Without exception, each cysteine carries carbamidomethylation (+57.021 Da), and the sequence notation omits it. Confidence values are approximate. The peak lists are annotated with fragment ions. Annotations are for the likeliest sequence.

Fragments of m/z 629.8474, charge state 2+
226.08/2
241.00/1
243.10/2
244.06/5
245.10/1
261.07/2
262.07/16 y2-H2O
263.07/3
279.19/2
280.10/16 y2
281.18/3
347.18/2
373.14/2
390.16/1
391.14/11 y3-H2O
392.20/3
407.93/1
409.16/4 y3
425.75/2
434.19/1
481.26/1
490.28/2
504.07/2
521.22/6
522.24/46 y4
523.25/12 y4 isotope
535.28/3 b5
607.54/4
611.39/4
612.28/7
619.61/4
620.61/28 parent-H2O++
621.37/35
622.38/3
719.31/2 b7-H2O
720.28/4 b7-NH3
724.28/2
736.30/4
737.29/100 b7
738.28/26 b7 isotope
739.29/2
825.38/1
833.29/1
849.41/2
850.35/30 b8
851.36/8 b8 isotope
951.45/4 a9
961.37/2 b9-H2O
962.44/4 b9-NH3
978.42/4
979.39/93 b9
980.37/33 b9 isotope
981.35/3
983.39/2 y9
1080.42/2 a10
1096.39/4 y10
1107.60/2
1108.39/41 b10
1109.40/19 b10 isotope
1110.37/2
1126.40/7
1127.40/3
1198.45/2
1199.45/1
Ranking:
- R[+6.0201]LASTSDIEEK[+4.0251], 0.99
PTMs: a heavy SILAC label on R1 and a SILAC label on K11
Molecular formula: C45[13C]6H85[2H]4N15O21
Theoretical neutral mass: 1257.6810 Da
Intensity explained: 79%
Backbone bonds with an ion: 7 of 10
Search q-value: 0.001
Protein's organism: Homo sapiens
Observed mass: 1257.680 Da

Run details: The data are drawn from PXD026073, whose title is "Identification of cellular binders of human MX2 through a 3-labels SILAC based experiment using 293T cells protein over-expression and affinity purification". Organism: Homo sapiens. Conditions of this sample: strain: 293T; material: cell lysate; extract: streptavidin affinity purification. The digesting enzyme was trypsin. Acquired on LTQ Orbitrap Velos. Fragment m/z values are accurate only to about 0.5.